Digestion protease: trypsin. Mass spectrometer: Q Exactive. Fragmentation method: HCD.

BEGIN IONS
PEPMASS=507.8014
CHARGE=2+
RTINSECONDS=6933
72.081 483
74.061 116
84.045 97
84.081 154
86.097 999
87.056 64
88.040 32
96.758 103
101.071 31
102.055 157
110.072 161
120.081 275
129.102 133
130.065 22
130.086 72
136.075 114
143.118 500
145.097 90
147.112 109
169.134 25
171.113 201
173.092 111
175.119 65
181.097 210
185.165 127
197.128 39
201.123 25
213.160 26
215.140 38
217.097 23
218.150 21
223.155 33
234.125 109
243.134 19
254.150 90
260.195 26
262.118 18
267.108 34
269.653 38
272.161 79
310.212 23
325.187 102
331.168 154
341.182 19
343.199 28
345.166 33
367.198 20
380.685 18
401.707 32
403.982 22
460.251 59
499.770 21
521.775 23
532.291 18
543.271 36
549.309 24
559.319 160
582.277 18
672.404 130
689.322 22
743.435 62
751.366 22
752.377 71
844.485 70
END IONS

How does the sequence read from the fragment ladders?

At charge 2+, a precursor m/z of 507.8014 gives a neutral mass of 1013.588 Da.

y fragments, read from the C-terminus, starting with one water and one proton (19.018):
y1 147.112: +128.094 = K
y2 218.150: +71.038 = A
y4 460.251: +242.101 = a gap consistent with N + Q
y5 559.319: +99.068 = V
y6 672.404: +113.085 = L/I
y7 743.435: +71.031 = A
y8 844.485: +101.050 = T
MH+ minus the last y ion: 170.11 = a gap consistent with A + V, or G + L/I

The b-ion series, read from the N-terminus, with a start of 1.007 (one proton):
b2 171.113: +170.106 = a gap consistent with A + V, or G + L/I
b3 272.161: +101.048 = T
b4 343.199: +71.038 = A

Putting the steps together: [170.106 Da]TALV[242.101 Da]AK. This is not a full sequence. Any L could be I.

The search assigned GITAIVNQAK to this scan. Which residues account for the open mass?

Gap 170.106 -> GI (170.106)
Gap 242.101 -> NQ (242.102)
Whole peptide: calculated 1013.587 Da, measured 1013.588.

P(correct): 99%
Ions assigned: 147.112 y1 | 218.150 y2 | 460.251 y4 | 559.319 y5 | 672.404 y6 | 743.435 y7 | 844.485 y8 | 171.113 b2 | 272.161 b3 | 343.199 b4 | 129.102 y1-H2O | 130.086 y1-NH3 | 201.123 y2-NH3 | 254.150 b3-H2O | 325.187 b4-H2O | 143.118 a2 | 145.097 int TA-CO | 173.092 int TA | 185.165 int IV-CO | 197.128 int IT-H2O | 213.160 int IV | 215.140 int IT | 72.081 imm V | 74.061 imm T | 84.045 imm Q-NH3 | 84.081 imm K-NH3 | 86.097 imm L/I | 87.056 imm N | 101.071 imm Q